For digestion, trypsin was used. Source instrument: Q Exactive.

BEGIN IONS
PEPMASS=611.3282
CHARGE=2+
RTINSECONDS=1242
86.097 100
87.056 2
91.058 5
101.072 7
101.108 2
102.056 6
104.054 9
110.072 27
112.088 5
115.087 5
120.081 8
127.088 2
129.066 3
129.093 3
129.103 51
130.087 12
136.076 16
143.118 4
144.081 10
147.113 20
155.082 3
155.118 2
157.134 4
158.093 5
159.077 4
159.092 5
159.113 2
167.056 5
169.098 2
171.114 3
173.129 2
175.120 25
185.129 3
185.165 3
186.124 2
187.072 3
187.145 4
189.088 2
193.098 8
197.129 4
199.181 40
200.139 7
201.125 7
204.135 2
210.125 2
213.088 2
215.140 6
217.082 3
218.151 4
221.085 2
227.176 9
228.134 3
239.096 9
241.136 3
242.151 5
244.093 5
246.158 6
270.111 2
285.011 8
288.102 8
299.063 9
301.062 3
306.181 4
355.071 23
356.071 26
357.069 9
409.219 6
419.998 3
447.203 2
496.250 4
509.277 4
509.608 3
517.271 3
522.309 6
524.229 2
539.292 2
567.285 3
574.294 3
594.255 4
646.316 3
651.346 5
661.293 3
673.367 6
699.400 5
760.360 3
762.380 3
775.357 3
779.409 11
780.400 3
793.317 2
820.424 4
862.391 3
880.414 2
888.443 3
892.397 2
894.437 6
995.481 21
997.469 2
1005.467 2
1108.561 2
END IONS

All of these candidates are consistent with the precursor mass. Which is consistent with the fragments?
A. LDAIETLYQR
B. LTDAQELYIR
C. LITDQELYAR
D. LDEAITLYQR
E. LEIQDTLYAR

C = LITDQELYAR. How many b and y ions match? 2 for A, 3 for B, 10 for C, 2 for D and 5 for E.

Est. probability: 99%
Fragment matches: 175.120 is y1, 246.158 is y2, 409.219 is y3, 522.309 is y4, 651.346 is y5, 779.409 is y6, 894.437 is y7, 995.481 is y8, 1108.561 is y9, 227.176 is b2, 158.093 is y1-NH3, 762.380 is y6-NH3, 199.181 is a2, 86.097 is imm(L/I), 101.072 is imm(Q), 102.056 is imm(E), 112.088 is imm(R-NH3), 136.076 is imm(Y)